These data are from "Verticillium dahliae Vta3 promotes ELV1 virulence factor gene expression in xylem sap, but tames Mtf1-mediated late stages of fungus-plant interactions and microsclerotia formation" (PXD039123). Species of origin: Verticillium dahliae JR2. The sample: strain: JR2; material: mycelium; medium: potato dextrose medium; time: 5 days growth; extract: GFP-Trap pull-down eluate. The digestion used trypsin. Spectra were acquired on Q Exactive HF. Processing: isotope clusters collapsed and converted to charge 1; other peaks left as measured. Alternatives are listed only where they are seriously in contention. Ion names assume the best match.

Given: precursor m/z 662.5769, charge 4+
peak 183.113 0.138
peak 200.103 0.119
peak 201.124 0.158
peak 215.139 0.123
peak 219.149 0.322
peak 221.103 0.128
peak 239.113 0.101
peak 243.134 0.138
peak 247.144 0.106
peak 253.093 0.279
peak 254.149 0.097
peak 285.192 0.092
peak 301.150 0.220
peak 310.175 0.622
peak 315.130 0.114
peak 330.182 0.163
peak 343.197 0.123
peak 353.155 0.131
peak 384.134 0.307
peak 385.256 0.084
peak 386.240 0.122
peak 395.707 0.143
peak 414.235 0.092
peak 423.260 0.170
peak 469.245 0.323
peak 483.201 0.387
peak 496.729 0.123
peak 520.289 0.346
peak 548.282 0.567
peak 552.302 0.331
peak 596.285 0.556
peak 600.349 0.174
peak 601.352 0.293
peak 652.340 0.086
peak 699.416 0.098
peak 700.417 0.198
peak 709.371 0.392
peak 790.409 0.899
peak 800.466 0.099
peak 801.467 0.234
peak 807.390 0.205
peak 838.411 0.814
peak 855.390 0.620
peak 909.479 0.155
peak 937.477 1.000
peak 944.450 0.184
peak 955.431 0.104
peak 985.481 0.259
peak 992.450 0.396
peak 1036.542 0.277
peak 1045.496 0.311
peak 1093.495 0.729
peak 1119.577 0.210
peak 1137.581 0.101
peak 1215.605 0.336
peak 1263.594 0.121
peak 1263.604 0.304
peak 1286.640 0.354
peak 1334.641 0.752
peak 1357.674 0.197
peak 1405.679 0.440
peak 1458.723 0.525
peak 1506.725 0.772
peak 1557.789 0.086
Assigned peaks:
ion	m/z
y18++	1045.496
b2 +IT	215.139
b7	790.409
y3-H2O	301.150
y12-H2O	1334.641
Proposed peptides:
#1 ITITEMTHDRPMNLSTWITSDGK - possible